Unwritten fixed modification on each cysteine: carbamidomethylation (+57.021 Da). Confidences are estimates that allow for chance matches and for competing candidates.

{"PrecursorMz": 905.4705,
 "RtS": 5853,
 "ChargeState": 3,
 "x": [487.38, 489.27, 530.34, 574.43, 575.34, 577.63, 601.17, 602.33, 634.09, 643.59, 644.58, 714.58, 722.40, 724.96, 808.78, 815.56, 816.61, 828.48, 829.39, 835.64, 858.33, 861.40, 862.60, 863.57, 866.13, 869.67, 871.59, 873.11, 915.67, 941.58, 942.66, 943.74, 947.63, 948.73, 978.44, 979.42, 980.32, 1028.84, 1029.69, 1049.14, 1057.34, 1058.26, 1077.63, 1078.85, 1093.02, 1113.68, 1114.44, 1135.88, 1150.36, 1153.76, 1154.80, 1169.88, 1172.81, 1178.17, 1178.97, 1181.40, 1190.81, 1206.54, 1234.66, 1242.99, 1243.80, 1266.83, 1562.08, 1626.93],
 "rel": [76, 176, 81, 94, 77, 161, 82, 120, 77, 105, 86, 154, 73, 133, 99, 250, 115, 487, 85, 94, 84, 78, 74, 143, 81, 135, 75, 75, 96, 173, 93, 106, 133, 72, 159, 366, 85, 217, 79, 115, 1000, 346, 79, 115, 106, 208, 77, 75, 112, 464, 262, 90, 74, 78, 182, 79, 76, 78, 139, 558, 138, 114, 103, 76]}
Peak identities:
y4: 487.38
b4: 489.27
y10++: 577.63
b5 or y5: 602.33
y11++: 634.09
b13++: 724.96
y14++: 808.78
y7: 828.48
y7 iso1: 829.39
y15++: 858.33
y8: 941.58
y8 iso1: 942.66
y17++: 979.42
y18++: 1028.84
y19++ or b19++: 1057.34
y20++: 1113.68
y10: 1153.76
y10 iso1: 1154.80
b21-H2O++ or y21-NH3++: 1169.88
y21++: 1178.17
b21++: 1178.97
y22++: 1242.99
y11: 1266.83
Candidate: MVEEIGVELVVLDLPDLPEDQLAR plus a sodium ion in place of a proton (+21.982 Da), site not determined (90%)

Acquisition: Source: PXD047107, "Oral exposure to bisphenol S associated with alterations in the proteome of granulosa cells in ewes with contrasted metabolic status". Source organism: Ovis aries. Conditions of this sample: strain: Ile-de-France; material: granulosa cells from preovulatory follicles; fraction: gel band 1. The digest was prepared with trypsin. Analysis was carried out on LTQ Orbitrap Velos. Expect fragment mass errors of up to 0.5 m/z.